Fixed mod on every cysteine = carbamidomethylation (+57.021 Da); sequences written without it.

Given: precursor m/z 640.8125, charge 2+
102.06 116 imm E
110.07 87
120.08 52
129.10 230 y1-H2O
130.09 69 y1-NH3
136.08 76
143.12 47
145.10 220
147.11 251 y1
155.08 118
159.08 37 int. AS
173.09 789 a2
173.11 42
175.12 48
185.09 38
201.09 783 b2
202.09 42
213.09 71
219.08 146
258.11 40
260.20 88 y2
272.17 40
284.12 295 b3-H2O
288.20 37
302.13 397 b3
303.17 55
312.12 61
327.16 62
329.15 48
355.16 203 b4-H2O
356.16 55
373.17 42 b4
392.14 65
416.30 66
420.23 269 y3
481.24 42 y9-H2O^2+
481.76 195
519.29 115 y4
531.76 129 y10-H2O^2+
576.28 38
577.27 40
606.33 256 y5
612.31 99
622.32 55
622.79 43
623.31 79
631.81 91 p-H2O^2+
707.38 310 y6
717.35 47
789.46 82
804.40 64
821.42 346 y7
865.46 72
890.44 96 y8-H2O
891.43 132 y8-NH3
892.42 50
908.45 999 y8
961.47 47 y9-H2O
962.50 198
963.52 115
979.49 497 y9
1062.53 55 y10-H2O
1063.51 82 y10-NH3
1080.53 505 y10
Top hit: AETASNTSVCLK
ID confidence: almost certain, 99%
Mods: only the fixed ones
Molecular formula: C51H89N15O21S
Error: +2.1 ppm
Explained intensity: 73%
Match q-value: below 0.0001
Measured neutral mass: 1279.610 Da
Residues the ladder does not order: A1-E2

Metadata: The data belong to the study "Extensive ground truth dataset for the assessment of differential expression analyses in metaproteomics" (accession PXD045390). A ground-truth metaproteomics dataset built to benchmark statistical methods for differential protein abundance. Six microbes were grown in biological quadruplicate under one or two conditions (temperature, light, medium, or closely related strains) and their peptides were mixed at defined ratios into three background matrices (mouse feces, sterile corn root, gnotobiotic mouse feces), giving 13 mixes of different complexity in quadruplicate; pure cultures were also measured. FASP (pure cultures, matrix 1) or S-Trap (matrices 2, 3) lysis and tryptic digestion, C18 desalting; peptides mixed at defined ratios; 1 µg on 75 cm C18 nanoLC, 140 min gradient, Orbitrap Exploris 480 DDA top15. Protein digestion was performed with trypsin. Peptides were fragmented with HCD and the spectra were recorded on Orbitrap Exploris 480.